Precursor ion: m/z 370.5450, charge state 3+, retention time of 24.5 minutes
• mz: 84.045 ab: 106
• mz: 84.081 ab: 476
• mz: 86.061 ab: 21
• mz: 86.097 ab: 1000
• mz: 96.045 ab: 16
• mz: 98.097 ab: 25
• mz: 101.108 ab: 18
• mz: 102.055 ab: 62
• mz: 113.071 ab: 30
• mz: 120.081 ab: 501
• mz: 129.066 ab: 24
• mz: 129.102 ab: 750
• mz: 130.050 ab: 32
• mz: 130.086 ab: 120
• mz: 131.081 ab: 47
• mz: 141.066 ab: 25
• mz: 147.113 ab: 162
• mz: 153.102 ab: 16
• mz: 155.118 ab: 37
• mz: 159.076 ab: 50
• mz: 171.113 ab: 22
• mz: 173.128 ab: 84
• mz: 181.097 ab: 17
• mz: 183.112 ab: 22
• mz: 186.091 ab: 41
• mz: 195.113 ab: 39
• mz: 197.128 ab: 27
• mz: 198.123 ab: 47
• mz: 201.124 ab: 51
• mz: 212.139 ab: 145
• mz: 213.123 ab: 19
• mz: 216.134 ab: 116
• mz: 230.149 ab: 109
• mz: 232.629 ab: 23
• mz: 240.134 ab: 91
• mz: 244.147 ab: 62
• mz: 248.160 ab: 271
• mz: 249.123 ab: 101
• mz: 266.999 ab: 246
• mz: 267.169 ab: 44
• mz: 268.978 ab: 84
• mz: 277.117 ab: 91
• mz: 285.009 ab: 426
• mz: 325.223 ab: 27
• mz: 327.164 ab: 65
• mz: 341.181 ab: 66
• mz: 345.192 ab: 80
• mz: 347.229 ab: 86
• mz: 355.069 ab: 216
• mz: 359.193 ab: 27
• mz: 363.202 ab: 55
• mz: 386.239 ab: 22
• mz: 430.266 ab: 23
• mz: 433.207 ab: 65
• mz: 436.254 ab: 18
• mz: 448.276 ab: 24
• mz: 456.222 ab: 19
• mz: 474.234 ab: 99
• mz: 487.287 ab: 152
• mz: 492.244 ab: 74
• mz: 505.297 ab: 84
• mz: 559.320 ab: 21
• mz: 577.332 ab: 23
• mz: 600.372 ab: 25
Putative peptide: SKFEIGTVTK, very strong
Formula: C50H84N12O16
Mass error: +0.3 ppm
Backbone bonds with an ion: 8 of 9
Taxon: Priestia megaterium
Assignments:
| m/z | ion |
|---|---|
| 86.097 | imm L/I |
| 129.102 | y(1)-18 |
| 120.081 | imm F |
| 84.081 | imm K-17 |
| 248.160 | y(2) |
| 147.113 | y(1) |
| 487.287 | y(5)-18 |
| 130.086 | y(1)-17 |
| 216.134 | b(2) |
| 230.149 | y(2)-18 |
| 84.045 | imm E-18 |
| 249.123 | internal-FE-28 |
| 474.234 | b(4)-18 |
| 277.117 | internal-FE |
| 347.229 | y(3) |
| 173.128 | internal-TV-28 |
| 505.297 | y(5) |
| 345.192 | b(3)-18 |
| 492.244 | b(4) |
| 102.055 | imm E |
| 244.147 | y(5)-18^2 |
| 363.202 | b(3) |
| 201.124 | internal-TV |
| 159.076 | internal-GT |
| 198.123 | b(2)-18 |
| 131.081 | internal-GT-28 |
| 359.193 | internal-GTVT |
| 600.372 | y(6)-18 |
| 141.066 | internal-GT-18 |
| 448.276 | y(4) |
| 430.266 | y(4)-18 |
| 171.113 | internal-IG |
| 183.112 | internal-TV-18 |
| 101.108 | imm K |

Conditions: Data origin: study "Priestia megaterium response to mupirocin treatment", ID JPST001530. The sample under study is from Priestia megaterium NBRC 15308 = ATCC 14581. Sample details: strain: NBRC 15308 (ATCC 14581). Protease for the digest: trypsin. Mass spectrometer: Q Exactive.